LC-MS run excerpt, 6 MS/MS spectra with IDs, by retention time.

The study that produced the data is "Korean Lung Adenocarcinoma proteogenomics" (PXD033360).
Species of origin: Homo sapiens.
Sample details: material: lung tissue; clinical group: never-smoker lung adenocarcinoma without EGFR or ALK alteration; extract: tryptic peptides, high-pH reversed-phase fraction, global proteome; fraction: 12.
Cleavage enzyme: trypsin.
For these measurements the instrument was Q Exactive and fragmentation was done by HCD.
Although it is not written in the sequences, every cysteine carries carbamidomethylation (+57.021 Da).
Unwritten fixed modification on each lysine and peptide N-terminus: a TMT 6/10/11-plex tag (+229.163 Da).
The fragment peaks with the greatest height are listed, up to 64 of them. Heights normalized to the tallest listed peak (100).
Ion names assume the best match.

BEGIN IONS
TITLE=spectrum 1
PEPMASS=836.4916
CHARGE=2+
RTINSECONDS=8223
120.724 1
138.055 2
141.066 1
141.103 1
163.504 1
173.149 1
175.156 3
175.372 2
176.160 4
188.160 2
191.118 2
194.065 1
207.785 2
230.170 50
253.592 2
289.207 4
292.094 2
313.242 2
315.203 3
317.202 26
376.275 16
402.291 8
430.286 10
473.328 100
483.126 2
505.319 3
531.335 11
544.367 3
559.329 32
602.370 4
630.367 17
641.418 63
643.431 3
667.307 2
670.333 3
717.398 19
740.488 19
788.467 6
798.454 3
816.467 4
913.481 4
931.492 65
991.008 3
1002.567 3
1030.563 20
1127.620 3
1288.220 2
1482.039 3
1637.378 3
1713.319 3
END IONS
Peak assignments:
m/z 473.328: y2
m/z 931.492: b7
m/z 641.418: y4
m/z 230.170: intact tag
m/z 559.329: b3
m/z 317.202: b1
m/z 1030.563: b8
m/z 717.398: b5
m/z 740.488: y5
m/z 630.367: b4
m/z 376.275: y1
m/z 531.335: a3
m/z 430.286: b2
m/z 402.291: a2
m/z 788.467: a6
m/z 913.481: b7-H2O
m/z 602.370: a4
m/z 816.467: b6
m/z 289.207: a1
m/z 1002.567: a8
m/z 544.367: y3
m/z 1127.620: b9
m/z 798.454: b6-H2O
Possible peptides:
1. SIEASVDVPAPK via the M+1 peak [99%]
Chemical formula: C69[13C]8H129N15[15N]2O23 | Intensity explained: 89% | Protein match: Protein AHNAK2 (AHNAK2, Q8IVF2) | Residues the ladder does not order: none

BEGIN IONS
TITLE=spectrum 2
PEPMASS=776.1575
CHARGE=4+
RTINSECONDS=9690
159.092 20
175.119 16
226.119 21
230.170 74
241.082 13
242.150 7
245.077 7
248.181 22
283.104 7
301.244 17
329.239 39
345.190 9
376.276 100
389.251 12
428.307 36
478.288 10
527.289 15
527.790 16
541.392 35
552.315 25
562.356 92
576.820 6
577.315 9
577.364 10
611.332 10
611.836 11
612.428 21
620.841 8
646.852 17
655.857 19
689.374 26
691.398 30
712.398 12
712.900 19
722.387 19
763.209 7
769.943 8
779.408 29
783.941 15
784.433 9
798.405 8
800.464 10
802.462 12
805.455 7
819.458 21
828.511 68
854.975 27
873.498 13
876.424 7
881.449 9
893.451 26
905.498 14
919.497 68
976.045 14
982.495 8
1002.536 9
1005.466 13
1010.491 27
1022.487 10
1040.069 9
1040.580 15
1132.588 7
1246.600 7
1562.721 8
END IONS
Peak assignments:
m/z 376.276: y1
m/z 562.356: y2
m/z 230.170: intact tag
m/z 828.511: b6
m/z 919.497: b16^2+
m/z 329.239: b1
m/z 428.307: b2
m/z 541.392: b3
m/z 779.408: y4
m/z 854.975: b15^2+
m/z 893.451: y5
m/z 612.428: b4
m/z 819.458: b14^2+
m/z 159.092: imm(W)
m/z 722.387: y3
m/z 301.244: a1
m/z 783.941: b13^2+
m/z 1040.580: b8
m/z 976.045: b17^2+
m/z 1005.466: y6-NH3
m/z 1022.487: y6
m/z 1040.069: b18^2+
m/z 1246.600: y8-NH3
m/z 876.424: y5-NH3
m/z 242.150: int(LQ)
Possible peptides:
1. VVLATDPDADRLAAAELQENGCWK via the M+1 peak [98%]
Chemical formula: C129[13C]8H220N34[15N]2O43S | Intensity explained: 61% | Protein match: Glucose 1,6-bisphosphate synthase (PGM2L1, Q6PCE3) | Residues the ladder does not order: T5-D6, P7-D8, A9-A13

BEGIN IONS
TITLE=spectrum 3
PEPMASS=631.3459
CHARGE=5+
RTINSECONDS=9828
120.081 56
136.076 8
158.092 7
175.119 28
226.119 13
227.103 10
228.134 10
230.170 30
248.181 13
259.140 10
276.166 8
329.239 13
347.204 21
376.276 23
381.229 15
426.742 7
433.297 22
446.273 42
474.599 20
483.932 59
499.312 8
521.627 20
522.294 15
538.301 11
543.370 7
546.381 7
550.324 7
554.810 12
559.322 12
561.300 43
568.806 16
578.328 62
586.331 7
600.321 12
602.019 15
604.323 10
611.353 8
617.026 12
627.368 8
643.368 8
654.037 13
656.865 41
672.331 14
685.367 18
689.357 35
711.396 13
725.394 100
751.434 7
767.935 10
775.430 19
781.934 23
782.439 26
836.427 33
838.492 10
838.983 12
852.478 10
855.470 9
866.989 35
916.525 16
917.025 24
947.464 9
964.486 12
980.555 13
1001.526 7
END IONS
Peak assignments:
m/z 725.394: b10^2+
m/z 578.328: b13^3+
m/z 483.932: b10^3+
m/z 120.081: imm(F)
m/z 561.300: y5
m/z 446.273: y4
m/z 656.865: b9^2+
m/z 689.357: y6
m/z 866.989: b13^2+
m/z 836.427: y7
m/z 230.170: intact tag
m/z 175.119: y1
m/z 782.439: b11^2+ M+1
m/z 917.025: b14^2+ M+1
m/z 781.934: b11^2+
m/z 347.204: y3
m/z 521.627: b11^3+
m/z 916.525: b14^2+
m/z 672.331: y6-NH3
m/z 980.555: b15^2+
m/z 654.037: b15^3+
m/z 329.239: b1
m/z 559.322: b12^3+
m/z 600.321: b8^2+
m/z 964.486: y8
m/z 228.134: int(VQ)
m/z 259.140: y2-NH3
m/z 947.464: y8-NH3
m/z 611.353: b14^3+
m/z 276.166: y2
m/z 158.092: y1-NH3
Possible peptides:
1. VHTAFERELHLLGVQVQQFQDVATR via the M+2 peak [95%]
Chemical formula: C138[13C]4H225N40[15N]O40 | Intensity explained: 68% | Protein match: Spectrin beta chain, erythrocytic (SPTB, P11277) | Residues the ladder does not order: H2-E8, V16-Q17

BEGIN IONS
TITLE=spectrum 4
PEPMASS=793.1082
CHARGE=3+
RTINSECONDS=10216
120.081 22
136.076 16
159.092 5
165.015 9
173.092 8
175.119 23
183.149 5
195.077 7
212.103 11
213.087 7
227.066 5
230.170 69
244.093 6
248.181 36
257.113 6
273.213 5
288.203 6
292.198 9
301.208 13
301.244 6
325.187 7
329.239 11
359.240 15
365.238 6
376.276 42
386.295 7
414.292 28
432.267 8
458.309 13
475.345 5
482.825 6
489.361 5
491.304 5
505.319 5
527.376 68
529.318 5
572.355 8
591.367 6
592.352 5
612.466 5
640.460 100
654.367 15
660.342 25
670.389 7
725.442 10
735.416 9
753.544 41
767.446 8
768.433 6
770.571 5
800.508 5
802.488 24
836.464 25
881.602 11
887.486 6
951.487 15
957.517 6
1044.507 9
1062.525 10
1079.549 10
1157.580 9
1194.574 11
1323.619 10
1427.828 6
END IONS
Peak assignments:
m/z 640.460: b4
m/z 230.170: intact tag
m/z 527.376: b3
m/z 753.544: b5
m/z 414.292: b2
m/z 836.464: y7
m/z 175.119: y1
m/z 136.076: imm(Y)
m/z 951.487: y8
m/z 359.240: y3
m/z 458.309: y4
m/z 301.208: b1
m/z 1194.574: y10
m/z 881.602: b6
m/z 1079.549: y9
m/z 1323.619: y11
m/z 1062.525: y9-NH3
m/z 735.416: y6
m/z 173.092: int(TA)
m/z 572.355: y5
m/z 386.295: a2
m/z 244.093: int(DQ)
m/z 288.203: y2
m/z 273.213: a1
m/z 612.466: a4
Possible peptides:
1. AILLLQTAEDQDTYNVAIR via the M+1 peak [99%]
Chemical formula: C102[13C]4H175N26[15N]O34 | Intensity explained: 58% | Protein match: Superkiller complex protein 3 (SKIC3, Q6PGP7) | Residues the ladder does not order: T7-A8

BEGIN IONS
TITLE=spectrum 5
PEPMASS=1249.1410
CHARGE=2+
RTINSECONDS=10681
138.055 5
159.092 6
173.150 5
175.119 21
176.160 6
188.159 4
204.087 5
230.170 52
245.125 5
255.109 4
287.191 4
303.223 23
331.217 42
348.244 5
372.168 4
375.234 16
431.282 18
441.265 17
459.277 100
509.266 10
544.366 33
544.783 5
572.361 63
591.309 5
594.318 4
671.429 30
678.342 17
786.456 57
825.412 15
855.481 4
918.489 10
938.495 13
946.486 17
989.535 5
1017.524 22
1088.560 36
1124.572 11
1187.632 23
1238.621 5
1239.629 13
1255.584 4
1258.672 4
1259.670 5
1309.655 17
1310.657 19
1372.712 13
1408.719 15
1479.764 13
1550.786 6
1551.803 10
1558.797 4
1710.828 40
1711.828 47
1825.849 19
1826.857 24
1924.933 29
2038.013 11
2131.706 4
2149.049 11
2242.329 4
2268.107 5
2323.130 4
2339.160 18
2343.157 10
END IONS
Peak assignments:
m/z 459.277: b2
m/z 572.361: b3
m/z 786.456: b5
m/z 230.170: intact tag
m/z 1711.828: y15 M+1
m/z 331.217: b1
m/z 1710.828: y15
m/z 1088.560: b8
m/z 544.366: a3
m/z 671.429: b4
m/z 1924.933: y17
m/z 1826.857: y16 M+1
m/z 1187.632: b9
m/z 303.223: a1
m/z 1017.524: b7
m/z 175.119: y1
m/z 1825.849: y16
m/z 1310.657: y11 M+1
m/z 431.282: a2
m/z 946.486: b6
m/z 678.342: y6
m/z 441.265: b2-H2O
m/z 1309.655: y11
m/z 375.234: y3
m/z 1408.719: y12
m/z 825.412: y7
m/z 1239.629: parent-H2O^2+
m/z 1372.712: b11
m/z 1479.764: y13
m/z 938.495: y8
m/z 2038.013: y18
m/z 2149.049: y19-NH3
m/z 1124.572: y9
m/z 918.489: a6
m/z 159.092: imm(W)
m/z 1550.786: y14
m/z 1259.670: b10 M+1
m/z 1238.621: y10
m/z 591.309: y5
m/z 989.535: a7
m/z 245.125: y2-NH3
m/z 1258.672: b10
m/z 1558.797: b12
m/z 372.168: int(ANW)
Possible peptides:
1. TQIVDCAAVANWIFSSELSR via the M+1 peak [99%]
Chemical formula: C107[13C]4H175N28[15N]O34S | Intensity explained: 89% | Protein match: Nuclear cap-binding protein subunit 1 (NCBP1, Q09161) | Residues the ladder does not order: S16-E17, L18-S19

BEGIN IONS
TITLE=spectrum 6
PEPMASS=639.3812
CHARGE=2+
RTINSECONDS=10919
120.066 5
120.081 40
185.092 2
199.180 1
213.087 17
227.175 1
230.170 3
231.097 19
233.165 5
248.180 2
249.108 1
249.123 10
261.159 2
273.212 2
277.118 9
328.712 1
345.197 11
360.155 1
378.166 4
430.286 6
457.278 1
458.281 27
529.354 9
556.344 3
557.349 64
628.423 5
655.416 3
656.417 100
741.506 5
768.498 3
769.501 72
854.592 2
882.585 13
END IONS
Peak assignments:
m/z 656.417: b4
m/z 769.501: b5
m/z 557.349: b3
m/z 120.081: imm(F)
m/z 458.281: b2
m/z 231.097: y2-H2O
m/z 882.585: b6
m/z 345.197: b1
m/z 249.123: int(FE-CO)
m/z 277.118: int(FE)
m/z 529.354: a3
m/z 430.286: a2
m/z 120.066: y1
m/z 628.423: a4
m/z 741.506: a5
m/z 233.165: int(LF-CO)
m/z 378.166: y3-H2O
m/z 230.170: intact tag
m/z 261.159: int(LF)
m/z 854.592: a6
m/z 227.175: int(LL)
m/z 249.108: y2
m/z 199.180: int(LL-CO)
Possible peptides:
1. DLVVLLFET [99%]
Chemical formula: C58[13C]4H101N10[15N]O17 | Intensity explained: 92% | Residues the ladder does not order: none